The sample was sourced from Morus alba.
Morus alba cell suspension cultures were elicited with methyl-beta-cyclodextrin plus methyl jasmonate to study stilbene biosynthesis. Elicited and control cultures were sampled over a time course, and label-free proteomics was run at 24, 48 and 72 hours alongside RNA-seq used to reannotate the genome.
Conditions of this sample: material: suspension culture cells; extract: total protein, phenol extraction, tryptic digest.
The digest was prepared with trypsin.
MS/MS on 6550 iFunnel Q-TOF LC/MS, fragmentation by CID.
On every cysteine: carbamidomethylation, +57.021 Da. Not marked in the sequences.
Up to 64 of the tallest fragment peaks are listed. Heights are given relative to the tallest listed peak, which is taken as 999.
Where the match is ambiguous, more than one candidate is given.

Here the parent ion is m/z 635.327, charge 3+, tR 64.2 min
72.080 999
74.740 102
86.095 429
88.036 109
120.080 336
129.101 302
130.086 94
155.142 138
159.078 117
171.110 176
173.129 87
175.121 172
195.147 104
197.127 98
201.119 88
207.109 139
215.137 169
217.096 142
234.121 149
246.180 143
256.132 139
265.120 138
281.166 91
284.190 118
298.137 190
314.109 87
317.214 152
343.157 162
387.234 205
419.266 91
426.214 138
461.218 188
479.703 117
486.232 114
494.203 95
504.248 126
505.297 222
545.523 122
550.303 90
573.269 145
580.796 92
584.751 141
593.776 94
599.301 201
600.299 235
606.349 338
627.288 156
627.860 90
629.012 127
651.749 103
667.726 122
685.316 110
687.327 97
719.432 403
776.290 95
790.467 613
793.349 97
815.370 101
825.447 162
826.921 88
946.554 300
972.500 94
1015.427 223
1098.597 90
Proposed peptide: FSVSTYSDAGVALTSTAVK [0.99]
PTMs: none; Formula: C84H134N20O30; Intensity explained: 52%; Backbone bonds with an ion: 9 of 18; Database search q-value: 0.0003; Observed mass: 1902.959 Da; Residues whose order the peaks leave open: F1-Y6, S7-A9, S15-T16, V18-K19
Fragment ions:
y2 246.180
y3 317.214
y5 505.297
y6 606.349
y7 719.432
y8 790.467
y10 946.554
b6 685.316
b10 1015.427
y1-H2O 129.101
y1-NH3 130.086
y17-NH3++ 826.921
b2-H2O 217.096
b5-H2O 504.248
a2 207.109
int. VA 171.110
int. LT-H2O 197.127
int. LT 215.137
int. TY 265.120
V immonium 72.080
L/I immonium 86.095
F immonium 120.080